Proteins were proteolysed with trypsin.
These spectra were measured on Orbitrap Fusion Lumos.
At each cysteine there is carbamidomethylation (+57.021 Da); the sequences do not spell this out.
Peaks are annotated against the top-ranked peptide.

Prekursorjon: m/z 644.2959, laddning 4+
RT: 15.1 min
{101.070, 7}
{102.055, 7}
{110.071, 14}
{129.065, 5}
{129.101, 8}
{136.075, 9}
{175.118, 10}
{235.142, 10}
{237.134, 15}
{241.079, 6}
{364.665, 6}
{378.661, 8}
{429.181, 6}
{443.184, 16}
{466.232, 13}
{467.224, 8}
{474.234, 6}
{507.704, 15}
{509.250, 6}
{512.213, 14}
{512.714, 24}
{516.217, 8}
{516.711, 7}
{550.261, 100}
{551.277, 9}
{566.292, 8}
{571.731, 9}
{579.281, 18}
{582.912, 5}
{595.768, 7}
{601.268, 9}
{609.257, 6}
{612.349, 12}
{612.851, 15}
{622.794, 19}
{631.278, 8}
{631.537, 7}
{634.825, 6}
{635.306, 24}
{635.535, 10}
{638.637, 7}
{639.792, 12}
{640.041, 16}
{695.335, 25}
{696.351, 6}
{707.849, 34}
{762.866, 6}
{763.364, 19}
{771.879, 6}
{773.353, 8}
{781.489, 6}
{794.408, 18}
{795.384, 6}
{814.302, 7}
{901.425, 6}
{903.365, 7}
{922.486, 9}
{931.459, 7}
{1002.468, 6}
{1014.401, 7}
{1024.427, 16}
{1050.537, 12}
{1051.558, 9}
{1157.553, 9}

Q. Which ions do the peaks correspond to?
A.
mz,ion
175.118,y1
467.224,y3
566.292,y4
695.335,y5
794.408,y6
931.459,y7
466.232,y7²⁺
1157.553,y9
579.281,y9²⁺
622.794,y10²⁺
707.849,y12²⁺
771.879,y13²⁺
903.365,b8
516.711,b9²⁺
609.257,b11²⁺
762.866,y13-H2O²⁺
763.364,y13-NH3²⁺
241.079,b2-NH3
378.661,b7-H2O²⁺
443.184,b8-H2O²⁺
1014.401,b9-H2O
507.704,b9-H2O²⁺
571.731,b10-H2O²⁺
102.055,a1
639.792,prec-H2O⁴⁺
640.041,prec-NH3⁴⁺
237.134,internal HV
101.070,imm. Q
110.071,imm. H
136.075,imm. Y

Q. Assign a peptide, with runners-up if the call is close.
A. EQGHHGQEEQGLSPEHVEVYER - 99%

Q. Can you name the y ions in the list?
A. y1, y3, y4, y5, y6, y7, y9, y10, y12 and y13.

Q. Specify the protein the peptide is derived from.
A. Protamine-2 (PRM2, P04554), residues 25 to 46.